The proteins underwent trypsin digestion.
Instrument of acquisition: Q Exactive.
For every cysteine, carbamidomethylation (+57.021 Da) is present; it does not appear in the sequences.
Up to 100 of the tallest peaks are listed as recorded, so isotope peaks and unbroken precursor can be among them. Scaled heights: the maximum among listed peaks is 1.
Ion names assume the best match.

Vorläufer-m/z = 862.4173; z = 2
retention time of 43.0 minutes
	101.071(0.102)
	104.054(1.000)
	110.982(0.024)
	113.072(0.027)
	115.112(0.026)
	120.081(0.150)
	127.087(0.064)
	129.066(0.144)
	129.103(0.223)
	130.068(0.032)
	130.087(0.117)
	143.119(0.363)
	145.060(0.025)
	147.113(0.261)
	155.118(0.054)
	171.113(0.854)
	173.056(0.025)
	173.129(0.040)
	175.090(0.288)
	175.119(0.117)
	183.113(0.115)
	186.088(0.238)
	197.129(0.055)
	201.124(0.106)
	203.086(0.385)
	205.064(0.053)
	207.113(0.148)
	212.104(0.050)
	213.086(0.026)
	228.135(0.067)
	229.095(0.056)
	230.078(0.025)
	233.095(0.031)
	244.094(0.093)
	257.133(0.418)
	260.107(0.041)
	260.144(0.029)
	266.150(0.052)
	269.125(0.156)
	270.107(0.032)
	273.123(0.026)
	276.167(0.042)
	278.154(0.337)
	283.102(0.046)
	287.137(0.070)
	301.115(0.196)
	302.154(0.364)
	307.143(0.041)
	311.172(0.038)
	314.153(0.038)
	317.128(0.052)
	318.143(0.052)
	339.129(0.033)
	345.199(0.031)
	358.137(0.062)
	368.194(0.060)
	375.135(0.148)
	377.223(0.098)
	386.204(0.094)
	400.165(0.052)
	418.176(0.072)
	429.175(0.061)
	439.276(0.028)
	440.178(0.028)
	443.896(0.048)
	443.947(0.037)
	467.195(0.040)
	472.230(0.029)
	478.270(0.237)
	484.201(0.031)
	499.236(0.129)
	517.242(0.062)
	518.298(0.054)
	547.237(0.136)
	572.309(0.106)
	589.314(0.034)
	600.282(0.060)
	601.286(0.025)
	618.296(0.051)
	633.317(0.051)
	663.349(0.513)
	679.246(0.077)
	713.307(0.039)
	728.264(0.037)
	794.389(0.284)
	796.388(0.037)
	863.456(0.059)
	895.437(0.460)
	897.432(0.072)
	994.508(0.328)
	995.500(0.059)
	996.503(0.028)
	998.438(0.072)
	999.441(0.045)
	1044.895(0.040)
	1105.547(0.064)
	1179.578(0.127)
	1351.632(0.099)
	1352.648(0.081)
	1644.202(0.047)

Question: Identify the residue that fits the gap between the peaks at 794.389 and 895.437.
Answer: Difference 101.048, in line with threonine (T) (residue mass 101.048).

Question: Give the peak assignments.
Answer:
101.07 immonium Q
104.05 immonium M
129.07 internal-AG
129.10 y1-H2O
130.07 internal-AG M+1
130.09 y1-NH3
143.12 a2
145.06 internal-GD-CO
147.11 y1
171.11 b2
173.06 internal-GD
173.13 internal-VT-CO
175.09 internal-AM-CO
183.11 internal-VT-H2O
186.09 internal-GQ
201.12 internal-VT
203.09 internal-AM
228.14 internal-QV
230.08 internal-GDG
233.10 internal-TM
244.09 internal-AGD
260.11 internal-MAG
260.14 y2-H2O
269.13 internal-GQT-H2O
278.15 y2
287.14 internal-GQT
301.12 internal-DGQ
302.15 b3
317.13 internal-MGQ
358.14 internal-GDGQ
375.14 internal-MAGD
377.22 y3
386.20 internal-GQVT
418.18 internal-TMGQ
478.27 y4
663.35 y6
794.39 y7
895.44 y8
994.51 y9
1105.55 y10-NH3
1179.58 y11
1351.63 y13

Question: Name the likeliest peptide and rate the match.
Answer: VAMAGDGQVTMGQTVMK
Assignment confidence: near certain